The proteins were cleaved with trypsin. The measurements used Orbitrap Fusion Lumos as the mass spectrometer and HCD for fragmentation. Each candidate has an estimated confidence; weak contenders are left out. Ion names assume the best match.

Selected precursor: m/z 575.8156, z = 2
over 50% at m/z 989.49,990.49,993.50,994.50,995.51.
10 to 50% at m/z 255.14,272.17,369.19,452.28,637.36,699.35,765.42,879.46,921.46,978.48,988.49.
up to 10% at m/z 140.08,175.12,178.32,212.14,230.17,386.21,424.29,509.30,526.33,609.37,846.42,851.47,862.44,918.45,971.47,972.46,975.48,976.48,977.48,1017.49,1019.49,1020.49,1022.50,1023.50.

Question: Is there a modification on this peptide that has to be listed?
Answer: Yes. To be listed: a TMTpro tag on the N-terminus.

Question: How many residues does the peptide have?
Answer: Residues: 7.

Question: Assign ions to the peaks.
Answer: [(175.12, "y1 +R"), (272.17, "y2 +P"), (386.21, "y3 +N"), (699.35, "y6 +GQQ"), (452.28, "b1 +(tmtpro)-F"), (509.30, "b2 +G"), (637.36, "b3 +Q"), (765.42, "b4 +Q"), (879.46, "b5 +N"), (255.14, "y2-17"), (369.19, "y3-17"), (862.44, "b5-17"), (424.29, "a1"), (609.37, "a3"), (851.47, "a5")]

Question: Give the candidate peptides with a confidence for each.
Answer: (tmtpro)-FGQQNPR - 0.99

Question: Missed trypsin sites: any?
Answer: Zero missed sites.

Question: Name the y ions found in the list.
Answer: y1, y2, y3 and y6.